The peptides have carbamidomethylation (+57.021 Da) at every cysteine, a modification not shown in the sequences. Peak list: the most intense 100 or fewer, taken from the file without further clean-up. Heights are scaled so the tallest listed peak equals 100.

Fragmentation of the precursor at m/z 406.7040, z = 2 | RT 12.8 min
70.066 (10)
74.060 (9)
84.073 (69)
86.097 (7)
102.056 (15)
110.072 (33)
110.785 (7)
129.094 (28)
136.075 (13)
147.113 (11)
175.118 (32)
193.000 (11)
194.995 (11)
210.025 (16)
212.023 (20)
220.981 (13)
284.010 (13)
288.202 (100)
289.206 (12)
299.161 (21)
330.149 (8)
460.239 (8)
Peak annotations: {"175.118": "y1 +R", "288.202": "y2 +L", "299.161": "y5²⁺ +HGD", "74.060": "a1", "86.097": "immonium L/I", "110.072": "immonium H", "289.206": "y2+i"}
Candidate sequences: {"TNHGDLR": "strong, 90%"}
Molecular formula: C32H53N13O12
Calculated monoisotopic mass: 811.3937 Da
Precursor error: -0.3 ppm
Explained intensity: 46%
Bonds covered: 3 of 6
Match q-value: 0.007
Measured neutral mass: 811.393 Da
Order not shown by the fragments: T1-N2, H3-D5

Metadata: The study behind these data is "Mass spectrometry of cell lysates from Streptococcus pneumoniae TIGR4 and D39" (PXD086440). Species listed for the study: Streptococcus pneumoniae TIGR4 and Streptococcus pneumoniae D39. Recorded for this sample: strain: D39; genotype: wild type; material: cell lysate; extract: size-exclusion fractions 4-5, >10 kDa, SDS-PAGE band. Proteolysis was carried out with trypsin. Instrument used: Q Exactive HF.